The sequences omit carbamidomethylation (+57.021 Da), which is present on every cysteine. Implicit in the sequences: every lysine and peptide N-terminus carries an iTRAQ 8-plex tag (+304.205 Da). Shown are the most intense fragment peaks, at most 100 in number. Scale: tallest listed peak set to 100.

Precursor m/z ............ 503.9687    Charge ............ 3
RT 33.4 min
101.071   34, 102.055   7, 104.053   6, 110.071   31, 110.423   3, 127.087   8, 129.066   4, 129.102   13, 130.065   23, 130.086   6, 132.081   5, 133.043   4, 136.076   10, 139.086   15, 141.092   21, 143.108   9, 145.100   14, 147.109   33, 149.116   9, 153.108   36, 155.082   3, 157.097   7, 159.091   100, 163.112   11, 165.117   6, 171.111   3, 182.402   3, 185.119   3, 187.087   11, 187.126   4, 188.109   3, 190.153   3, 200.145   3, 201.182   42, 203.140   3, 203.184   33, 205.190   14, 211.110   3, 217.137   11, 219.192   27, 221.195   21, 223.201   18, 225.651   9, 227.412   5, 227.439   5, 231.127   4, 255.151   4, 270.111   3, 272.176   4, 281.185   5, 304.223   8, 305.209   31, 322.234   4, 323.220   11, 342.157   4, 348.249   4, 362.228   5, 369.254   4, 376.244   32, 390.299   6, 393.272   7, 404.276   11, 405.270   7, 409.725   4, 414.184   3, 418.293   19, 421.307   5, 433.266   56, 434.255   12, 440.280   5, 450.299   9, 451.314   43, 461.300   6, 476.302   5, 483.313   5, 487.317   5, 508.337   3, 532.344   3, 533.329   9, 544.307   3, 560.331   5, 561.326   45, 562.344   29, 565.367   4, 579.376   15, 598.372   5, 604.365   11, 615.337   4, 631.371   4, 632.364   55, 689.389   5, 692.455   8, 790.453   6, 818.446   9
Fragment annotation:
101.071: Imm-Q
159.091: Imm-W
305.209: cleaved tag
405.270: a1
433.266: b1
451.314: y1
533.329: a2
544.307: b2-NH3
561.326: b2
562.344: y2-NH3
579.376: y2
604.365: a3
615.337: b3-NH3
632.364: b3
692.455: y3
818.446: b4
Peptide: QQAWIQK
Chance of being right: 98%
Formula: C55[13C]14H112N18[15N]2O17 | Calculated monoisotopic mass: 1508.8925 Da | Error: -5.4 ppm | Explained intensity: 38% | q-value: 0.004 | Order not fixed by the main ion series: none

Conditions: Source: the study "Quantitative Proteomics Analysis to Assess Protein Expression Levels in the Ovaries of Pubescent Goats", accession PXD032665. The analysed material came from Capra hircus. Sample conditions: strain: Anhui white goat; material: ovary; itraq mix: prepubertal and pubertal ovaries. The protease used was trypsin. Data acquired on Q Exactive HF.